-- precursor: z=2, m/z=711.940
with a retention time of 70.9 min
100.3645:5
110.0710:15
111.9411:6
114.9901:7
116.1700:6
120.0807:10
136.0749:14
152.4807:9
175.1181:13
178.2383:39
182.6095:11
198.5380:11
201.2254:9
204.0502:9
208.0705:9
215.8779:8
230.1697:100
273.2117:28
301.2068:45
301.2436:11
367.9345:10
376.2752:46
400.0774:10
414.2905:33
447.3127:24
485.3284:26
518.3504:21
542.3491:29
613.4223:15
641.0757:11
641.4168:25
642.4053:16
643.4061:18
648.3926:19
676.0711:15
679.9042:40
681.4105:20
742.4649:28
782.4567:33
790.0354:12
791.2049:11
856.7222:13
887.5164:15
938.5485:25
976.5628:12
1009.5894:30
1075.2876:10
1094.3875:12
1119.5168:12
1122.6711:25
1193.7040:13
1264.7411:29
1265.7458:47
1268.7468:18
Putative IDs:
  (+229.16)-ALAGVTYAAK(+229.16) - 0.99
Mods: a TMT 6/10/11-plex tag on the N-terminus and a TMT 6/10/11-plex tag on K10; Chemical formula: C60[13C]8H113N13[15N]2O17; Monoisotopic mass: 1421.8648 Da; Bond coverage: 9 of 9; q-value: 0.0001; Protein: BAR/IMD domain-containing adapter protein 2 (BAIAP2, A0ABI7ZSN9); Location: 41-50; Taxon: Felis catus; Measured neutral mass: 1421.865 Da
Annotated peaks: Imm-Y = 136.0749; cleaved tag = 230.1697; a1 = 273.2117; b1 = 301.2068; y1 = 376.2752; b2 = 414.2905; y2 = 447.3127; b3 = 485.3284; y3 = 518.3504; b4 = 542.3491; a5 = 613.4223; b5 = 641.4168; y4 = 681.4105; b6 = 742.4649; y5 = 782.4567; b7-18 = 887.5164; y7 = 938.5485; b8 = 976.5628; y8 = 1009.5894; y9 = 1122.6711

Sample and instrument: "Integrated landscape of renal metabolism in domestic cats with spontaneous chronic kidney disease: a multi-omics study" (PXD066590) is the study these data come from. Origin (species): Felis catus. The sample: material: kidney cortex. Digestion enzyme: trypsin. Data were collected on Orbitrap Fusion Lumos.